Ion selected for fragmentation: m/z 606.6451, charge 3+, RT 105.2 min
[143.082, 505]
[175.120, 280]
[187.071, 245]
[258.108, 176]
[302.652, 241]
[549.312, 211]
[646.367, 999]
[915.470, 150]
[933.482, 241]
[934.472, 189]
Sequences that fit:
#1 AAADAVMAAIGETPGAFVR, 0.90
Mods: none
Molecular formula: C79H128N22O25S
Monoisotopic mass: 1816.9142 Da
Error: -0.4 ppm
Intensity explained: 87%
Cleavages seen: 5 of 18
Precursor neutral mass: 1816.913 Da
Order not fixed by the main ion series: A3-I10, G11-T13, G15-V18
Assignments: 143.082 -> b2, 175.120 -> y1, 187.071 -> int AD, 258.108 -> int AAD, 549.312 -> y5, 646.367 -> y6, 915.470 -> y9-H2O, 933.482 -> y9

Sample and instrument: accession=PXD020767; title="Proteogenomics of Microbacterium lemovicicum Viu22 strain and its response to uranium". The sample under study is from Microbacterium sp. LEw-1055. Sample details: strain: Viu22. Cleaved with trypsin. Acquisition instrument: Q Exactive HF.